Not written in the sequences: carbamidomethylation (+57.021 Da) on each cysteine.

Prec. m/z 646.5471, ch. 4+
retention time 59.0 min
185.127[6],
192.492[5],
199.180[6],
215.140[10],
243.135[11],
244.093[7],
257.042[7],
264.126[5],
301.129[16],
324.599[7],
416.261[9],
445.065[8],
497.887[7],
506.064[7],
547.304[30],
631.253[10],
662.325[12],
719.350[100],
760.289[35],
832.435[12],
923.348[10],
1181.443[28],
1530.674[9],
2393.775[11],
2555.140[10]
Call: YHSDQEYEEIITDQLGDMQLR
Estimated probability: 99%
Mods: none | Formula: C110H167N29O41S | Precursor error: -0.1 ppm | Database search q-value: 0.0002 | Order not shown by the fragments: Y1-H2, S3-Q5, I10-Q14, Q19-R21
Ion assignments: 215.14 is int. IT, 243.14 is int. EI, 244.09 is int. DQ, 301.13 is b2, 416.26 is y3, 547.30 is y4, 631.25 is b5, 662.33 is y5, 719.35 is y6, 760.29 is b6, 832.44 is y7, 923.35 is b7, 1181.44 is b9

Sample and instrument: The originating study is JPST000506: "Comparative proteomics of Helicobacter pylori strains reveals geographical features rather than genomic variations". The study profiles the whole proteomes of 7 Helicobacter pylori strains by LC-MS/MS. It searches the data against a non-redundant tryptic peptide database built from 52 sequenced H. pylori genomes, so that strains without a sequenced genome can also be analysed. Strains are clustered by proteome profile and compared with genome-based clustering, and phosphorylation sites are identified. Protease used: trypsin.